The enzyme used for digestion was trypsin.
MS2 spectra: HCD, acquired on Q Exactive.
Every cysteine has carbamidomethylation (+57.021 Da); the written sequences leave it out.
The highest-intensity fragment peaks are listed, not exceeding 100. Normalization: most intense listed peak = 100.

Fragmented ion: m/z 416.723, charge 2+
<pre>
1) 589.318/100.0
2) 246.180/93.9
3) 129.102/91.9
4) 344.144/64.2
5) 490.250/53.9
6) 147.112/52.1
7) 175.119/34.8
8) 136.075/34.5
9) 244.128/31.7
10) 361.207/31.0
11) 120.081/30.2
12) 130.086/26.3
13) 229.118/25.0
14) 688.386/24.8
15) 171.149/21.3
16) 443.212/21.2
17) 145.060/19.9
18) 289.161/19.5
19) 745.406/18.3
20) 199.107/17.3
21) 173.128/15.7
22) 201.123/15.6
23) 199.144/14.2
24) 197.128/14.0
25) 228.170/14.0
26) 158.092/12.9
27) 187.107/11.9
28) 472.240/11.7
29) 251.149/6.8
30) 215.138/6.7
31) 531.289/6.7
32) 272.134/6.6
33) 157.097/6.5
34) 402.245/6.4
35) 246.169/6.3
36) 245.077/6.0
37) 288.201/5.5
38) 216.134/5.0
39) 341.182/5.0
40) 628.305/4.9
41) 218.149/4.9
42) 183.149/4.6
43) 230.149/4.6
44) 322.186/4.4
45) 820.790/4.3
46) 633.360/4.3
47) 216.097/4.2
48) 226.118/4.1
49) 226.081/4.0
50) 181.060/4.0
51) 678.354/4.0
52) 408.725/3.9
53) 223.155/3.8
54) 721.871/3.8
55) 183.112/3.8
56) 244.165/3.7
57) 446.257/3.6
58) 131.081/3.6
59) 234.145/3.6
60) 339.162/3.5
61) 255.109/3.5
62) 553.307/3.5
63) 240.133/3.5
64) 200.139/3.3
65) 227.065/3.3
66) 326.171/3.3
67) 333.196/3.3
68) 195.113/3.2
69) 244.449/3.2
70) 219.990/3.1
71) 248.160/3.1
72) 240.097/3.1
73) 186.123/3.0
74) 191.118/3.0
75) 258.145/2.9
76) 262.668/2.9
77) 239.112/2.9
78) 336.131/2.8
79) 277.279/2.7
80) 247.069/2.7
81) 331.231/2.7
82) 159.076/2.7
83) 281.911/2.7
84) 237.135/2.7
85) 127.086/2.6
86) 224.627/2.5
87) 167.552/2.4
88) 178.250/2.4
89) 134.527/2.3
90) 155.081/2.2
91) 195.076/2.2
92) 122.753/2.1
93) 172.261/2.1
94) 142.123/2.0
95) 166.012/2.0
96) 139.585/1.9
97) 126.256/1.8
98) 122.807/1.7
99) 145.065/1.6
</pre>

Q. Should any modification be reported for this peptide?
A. No, none to report.

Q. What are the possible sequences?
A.
1. SGVVEDVK (99%)

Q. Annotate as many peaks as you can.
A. 147.112 [y1] | 246.180 [y2] | 361.207 [y3] | 490.250 [y4] | 589.318 [y5] | 688.386 [y6] | 745.406 [y7] | 145.060 [b2] | 244.128 [b3] | 472.240 [b5] | 129.102 [y1-H2O] | 130.086 [y1-NH3] | 228.170 [y2-H2O] | 226.118 [b3-H2O] | 216.134 [a3] | 157.097 [int GV] | 171.149 [int VV-CO] | 199.144 [int VV] | 201.123 [int VE-CO] | 227.065 [int ED-H2O] | 229.118 [int VE] | 245.077 [int ED] | 344.144 [int VED] | 443.212 [int VVED]